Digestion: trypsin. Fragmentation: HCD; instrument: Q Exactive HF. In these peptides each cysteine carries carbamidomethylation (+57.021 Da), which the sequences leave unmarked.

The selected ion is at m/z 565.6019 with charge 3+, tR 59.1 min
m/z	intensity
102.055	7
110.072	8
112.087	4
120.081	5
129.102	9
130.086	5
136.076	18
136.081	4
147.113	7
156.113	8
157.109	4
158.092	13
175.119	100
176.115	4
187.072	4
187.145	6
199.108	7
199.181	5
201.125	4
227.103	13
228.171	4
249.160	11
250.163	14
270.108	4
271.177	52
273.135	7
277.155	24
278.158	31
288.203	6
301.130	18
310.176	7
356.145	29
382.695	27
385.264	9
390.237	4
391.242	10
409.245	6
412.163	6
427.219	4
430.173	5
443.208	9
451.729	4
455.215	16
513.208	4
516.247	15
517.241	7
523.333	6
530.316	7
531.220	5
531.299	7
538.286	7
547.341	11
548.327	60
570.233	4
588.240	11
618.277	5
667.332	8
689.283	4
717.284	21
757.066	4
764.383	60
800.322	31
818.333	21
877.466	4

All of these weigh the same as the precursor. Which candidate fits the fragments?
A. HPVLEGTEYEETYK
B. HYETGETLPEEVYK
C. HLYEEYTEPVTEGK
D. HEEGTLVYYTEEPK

B, i.e. HYETGETLPEEVYK. Totals of matched b and y ions: 2 for A, 14 for B, 1 for C and 1 for D.

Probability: 99%
Peak annotations:
  147.11 y1
  310.18 y2
  409.25 y3
  538.29 y4
  667.33 y5
  764.38 y6
  382.70 y6^2+
  877.47 y7
  301.13 b2
  430.17 b3
  531.22 b4
  588.24 b5
  717.28 b6
  818.33 b7
  129.10 y1-H2O
  130.09 y1-NH3
  412.16 b3-H2O
  513.21 b4-H2O
  570.23 b5-H2O
  800.32 b7-H2O
  273.14 a2
  356.15 internal PEE
  455.22 internal PEEV
  618.28 internal PEEVY
  102.06 E immonium
  110.07 H immonium
  136.08 Y immonium